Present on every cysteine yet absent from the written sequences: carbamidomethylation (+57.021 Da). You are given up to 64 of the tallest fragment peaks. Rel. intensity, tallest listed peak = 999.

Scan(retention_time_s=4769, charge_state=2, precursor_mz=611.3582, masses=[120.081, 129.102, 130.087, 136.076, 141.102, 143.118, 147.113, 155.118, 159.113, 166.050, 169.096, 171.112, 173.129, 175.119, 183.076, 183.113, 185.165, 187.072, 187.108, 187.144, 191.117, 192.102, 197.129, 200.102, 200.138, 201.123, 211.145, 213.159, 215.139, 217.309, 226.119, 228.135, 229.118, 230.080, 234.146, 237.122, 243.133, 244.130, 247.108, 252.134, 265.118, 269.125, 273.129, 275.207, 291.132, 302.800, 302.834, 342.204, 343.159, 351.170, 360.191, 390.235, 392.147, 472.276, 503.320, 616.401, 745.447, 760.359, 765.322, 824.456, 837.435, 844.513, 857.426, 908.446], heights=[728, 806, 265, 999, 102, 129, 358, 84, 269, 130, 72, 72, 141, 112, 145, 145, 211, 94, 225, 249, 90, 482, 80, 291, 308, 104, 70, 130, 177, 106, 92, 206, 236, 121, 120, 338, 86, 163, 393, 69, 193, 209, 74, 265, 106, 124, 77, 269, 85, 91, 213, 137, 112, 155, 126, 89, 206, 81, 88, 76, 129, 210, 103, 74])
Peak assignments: 129.102 (y1-18); 130.087 (y1-17); 136.076 (imm(Y)); 147.113 (y1); 237.122 (a2); 247.108 (b2-18); 265.118 (b2); 275.207 (y2); 342.204 (internal-LVE); 360.191 (b3-18); 390.235 (y3); 503.320 (y4); 616.401 (y5); 745.447 (y6); 844.513 (y7)
Match: YTLVEILDKK, probability 0.99
Precursor mass error: +0.2 ppm; Bond coverage: 8 of 9; From protein: Lipoprotein (PMI1365, B4EWJ5); Protein positions: 101-110; Organism: Proteus mirabilis; Order taken from the database: Y1-T2

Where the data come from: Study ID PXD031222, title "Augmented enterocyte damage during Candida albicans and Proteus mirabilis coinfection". The study covers Candida albicans and Proteus mirabilis HI4320. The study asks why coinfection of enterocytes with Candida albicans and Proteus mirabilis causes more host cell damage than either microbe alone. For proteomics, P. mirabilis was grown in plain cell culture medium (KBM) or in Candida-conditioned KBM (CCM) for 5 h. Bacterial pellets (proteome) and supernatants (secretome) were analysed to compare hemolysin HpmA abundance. Conditions of this sample: strain: HI4320; medium: KBM cell culture medium; treatment: none (unconditioned medium); time: 5 h. The protease used was trypsin. Instrument for these spectra: Q Exactive HF.